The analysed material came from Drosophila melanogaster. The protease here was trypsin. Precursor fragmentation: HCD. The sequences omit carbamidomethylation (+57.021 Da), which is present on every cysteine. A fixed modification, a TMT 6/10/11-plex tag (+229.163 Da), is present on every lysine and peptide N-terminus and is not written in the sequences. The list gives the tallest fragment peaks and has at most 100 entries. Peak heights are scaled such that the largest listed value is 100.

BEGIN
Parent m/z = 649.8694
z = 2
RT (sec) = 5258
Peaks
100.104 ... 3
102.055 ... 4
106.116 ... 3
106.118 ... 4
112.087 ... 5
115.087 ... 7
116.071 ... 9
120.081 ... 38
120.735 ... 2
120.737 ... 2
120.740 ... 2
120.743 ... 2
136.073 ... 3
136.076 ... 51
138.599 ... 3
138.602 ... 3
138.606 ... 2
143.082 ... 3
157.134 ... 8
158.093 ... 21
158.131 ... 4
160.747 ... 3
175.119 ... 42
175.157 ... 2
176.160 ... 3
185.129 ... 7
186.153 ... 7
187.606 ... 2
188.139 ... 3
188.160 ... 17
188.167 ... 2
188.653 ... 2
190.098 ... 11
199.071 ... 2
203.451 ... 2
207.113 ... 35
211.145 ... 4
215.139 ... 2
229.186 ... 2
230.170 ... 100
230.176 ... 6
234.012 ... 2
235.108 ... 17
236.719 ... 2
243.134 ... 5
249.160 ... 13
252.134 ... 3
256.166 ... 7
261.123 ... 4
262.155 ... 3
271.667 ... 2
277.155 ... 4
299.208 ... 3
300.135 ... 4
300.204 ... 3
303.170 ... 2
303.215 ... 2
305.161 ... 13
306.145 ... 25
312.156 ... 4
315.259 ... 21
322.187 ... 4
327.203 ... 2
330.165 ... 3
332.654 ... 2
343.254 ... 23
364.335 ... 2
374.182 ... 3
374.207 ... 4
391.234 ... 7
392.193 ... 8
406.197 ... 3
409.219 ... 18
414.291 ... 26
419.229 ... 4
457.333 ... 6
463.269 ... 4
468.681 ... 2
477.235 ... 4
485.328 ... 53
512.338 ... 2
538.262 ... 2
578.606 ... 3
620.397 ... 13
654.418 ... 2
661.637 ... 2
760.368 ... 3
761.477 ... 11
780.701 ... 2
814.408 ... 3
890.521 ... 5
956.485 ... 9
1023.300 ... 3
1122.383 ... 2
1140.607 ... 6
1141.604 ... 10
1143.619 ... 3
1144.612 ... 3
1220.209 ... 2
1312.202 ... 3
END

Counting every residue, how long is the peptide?
Peptide length = 9 residues.

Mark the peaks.
y1 +R (175.119), y2 +F (322.187), y3 +S (409.219), y4 +E (538.262), y6 +YI (814.408), y8 +AA (956.485), b1 +I (343.254), b2 +A (414.291), b3 +A (485.328), b5 +YI (761.477), b6 +E (890.521), y1-NH3 (158.093), y2-NH3 (305.161), y3-NH3 (392.193), y4-NH3^2+ (261.123), a1 (315.259), a3 (457.333), internal-AA-CO (115.087), internal-AA (143.082), internal-AY-CO (207.113), internal-IE-CO (215.139), internal-AY (235.108), internal-IE (243.134), internal-YI-CO (249.160), internal-YI (277.155), internal-AAY (306.145), internal-IES-H2O (312.156), internal-IES (330.165), internal-YIE (406.197), internal-AAYI (419.229), internal-AYIE (477.235), Imm-E (102.055), Imm-R-NH3 (112.087), Imm-F (120.081), Imm-Y (136.076), cleaved tag (230.170)

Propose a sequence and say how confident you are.
#1 IAAYIESFR: 0.99

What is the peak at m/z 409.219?
m/z 409.219, ion y3, the last 3 residues (SFR), charge 1+.